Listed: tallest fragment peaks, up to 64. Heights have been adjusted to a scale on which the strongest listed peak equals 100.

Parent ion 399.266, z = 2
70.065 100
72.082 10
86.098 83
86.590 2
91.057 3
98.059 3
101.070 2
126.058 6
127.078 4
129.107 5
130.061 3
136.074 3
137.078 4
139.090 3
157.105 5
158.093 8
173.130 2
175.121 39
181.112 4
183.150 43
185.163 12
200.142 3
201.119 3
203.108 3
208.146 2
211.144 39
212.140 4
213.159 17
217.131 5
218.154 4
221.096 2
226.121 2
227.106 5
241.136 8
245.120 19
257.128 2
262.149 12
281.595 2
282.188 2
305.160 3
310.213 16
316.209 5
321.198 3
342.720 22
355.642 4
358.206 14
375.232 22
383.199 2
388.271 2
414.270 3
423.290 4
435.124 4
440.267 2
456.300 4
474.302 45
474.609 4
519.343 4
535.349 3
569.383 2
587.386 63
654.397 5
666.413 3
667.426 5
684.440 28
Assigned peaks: y1+ 175.121, y2+ 262.149, y3+ 375.232, y4+ 474.302, y5+ 587.386, y6+ 684.440, y6++ 342.720, b2+ 211.144, b4+ 423.290, y1-H2O+ 157.105, y1-NH3+ 158.093, y2-NH3+ 245.120, y3-NH3+ 358.206, y4-H2O+ 456.300, y5-H2O+ 569.383, y6-H2O+ 666.413, y6-NH3+ 667.426, a2+ 183.150, int. LS-CO 173.130, int. LV-CO 185.163, int. LS 201.119, int. LV 213.159, int. PLV 310.213, imm(P) 70.065, imm(V) 72.082, imm(L/I) 86.098
Putative peptide: IPLVLSR (99%)
Mods: none
Intensity explained: 82%
Cleavages seen: 6 of 6
From protein: Tubulin alpha chain (410614, A0A7M7R4V4)
Neutral mass: 796.517 Da
Termini: one end was not made by the enzyme
Residues the ladder does not order: none

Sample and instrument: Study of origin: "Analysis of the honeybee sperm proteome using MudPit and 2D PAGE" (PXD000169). Sample species: Apis mellifera. Sample details: material: sperm; time: adult male, 2-3 weeks after emergence; method: MudPIT, strong cation exchange then C18, Agilent QTOF. The protease here was trypsin.